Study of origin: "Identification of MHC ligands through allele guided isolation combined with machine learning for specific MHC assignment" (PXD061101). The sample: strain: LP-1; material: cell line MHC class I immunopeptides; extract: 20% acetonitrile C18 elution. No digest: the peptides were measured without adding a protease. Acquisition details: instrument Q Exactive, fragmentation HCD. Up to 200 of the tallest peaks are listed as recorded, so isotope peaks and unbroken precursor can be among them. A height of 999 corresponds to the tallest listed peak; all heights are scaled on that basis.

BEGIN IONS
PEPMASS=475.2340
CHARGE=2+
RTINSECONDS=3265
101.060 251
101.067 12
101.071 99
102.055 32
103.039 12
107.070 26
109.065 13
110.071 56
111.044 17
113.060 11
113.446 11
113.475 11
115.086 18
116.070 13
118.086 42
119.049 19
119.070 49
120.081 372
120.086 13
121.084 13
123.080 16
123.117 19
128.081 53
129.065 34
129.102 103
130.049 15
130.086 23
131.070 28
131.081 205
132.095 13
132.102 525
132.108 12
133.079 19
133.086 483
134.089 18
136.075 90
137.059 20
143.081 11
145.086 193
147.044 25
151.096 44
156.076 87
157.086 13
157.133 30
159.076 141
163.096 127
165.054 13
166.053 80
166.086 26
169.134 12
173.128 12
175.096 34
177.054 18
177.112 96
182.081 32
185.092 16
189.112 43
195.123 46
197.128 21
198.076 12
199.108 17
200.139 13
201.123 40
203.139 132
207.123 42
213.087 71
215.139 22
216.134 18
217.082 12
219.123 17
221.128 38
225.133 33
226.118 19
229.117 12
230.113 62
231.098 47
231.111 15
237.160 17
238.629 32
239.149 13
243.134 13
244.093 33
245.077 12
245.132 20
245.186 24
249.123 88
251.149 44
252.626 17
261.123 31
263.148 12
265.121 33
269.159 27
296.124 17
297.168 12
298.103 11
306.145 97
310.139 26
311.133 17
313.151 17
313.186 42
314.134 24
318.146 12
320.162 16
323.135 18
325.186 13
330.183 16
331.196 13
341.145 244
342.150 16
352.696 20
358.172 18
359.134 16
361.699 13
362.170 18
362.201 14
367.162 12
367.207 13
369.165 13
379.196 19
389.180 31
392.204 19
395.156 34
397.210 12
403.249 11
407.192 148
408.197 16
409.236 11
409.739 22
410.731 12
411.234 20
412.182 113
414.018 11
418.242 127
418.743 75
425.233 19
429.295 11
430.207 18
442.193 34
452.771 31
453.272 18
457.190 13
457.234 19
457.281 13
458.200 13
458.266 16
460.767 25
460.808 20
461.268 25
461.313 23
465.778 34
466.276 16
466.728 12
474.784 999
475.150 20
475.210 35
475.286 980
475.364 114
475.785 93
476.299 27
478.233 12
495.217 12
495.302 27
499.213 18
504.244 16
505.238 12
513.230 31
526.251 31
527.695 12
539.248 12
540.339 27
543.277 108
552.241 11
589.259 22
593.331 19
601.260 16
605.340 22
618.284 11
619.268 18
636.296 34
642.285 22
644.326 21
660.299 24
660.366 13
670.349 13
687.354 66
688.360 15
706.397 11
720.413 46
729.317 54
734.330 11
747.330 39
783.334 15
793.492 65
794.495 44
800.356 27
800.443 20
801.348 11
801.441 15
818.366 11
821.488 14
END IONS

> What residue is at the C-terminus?
Leucine or isoleucine (L/I)

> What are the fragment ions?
{"132.10": "y1", "203.14": "y2", "331.20": "y3", "543.28": "y5", "644.33": "y6", "159.08": "b2", "306.15": "b3", "407.19": "b4", "504.24": "b5", "619.27": "b6", "747.33": "b7", "818.37": "b8", "313.19": "y3-18", "526.25": "y5-17", "389.18": "b4-18", "601.26": "b6-18", "729.32": "b7-18", "800.36": "b8-18", "801.35": "b8-17", "131.08": "a2", "379.20": "a4", "296.12": "int. TPD-18", "314.13": "int. TPD", "320.16": "int. AFT", "341.15": "int. PDQ", "412.18": "int. PDQA", "442.19": "int. TPDQ", "101.07": "Imm-Q", "120.08": "Imm-F", "121.08": "Imm-F 13C", "342.15": "int. PDQ 13C", "408.20": "b4 13C"}

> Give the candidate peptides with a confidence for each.
- SAFTPDQAL [0.98]

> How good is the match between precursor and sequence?
The calculated m/z comes out at 475.2349, for an error of -1.9 ppm.

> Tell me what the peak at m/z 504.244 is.
m/z 504.244 is labelled b5, which refers to the first 5 residues (SAFTP), charge 1+.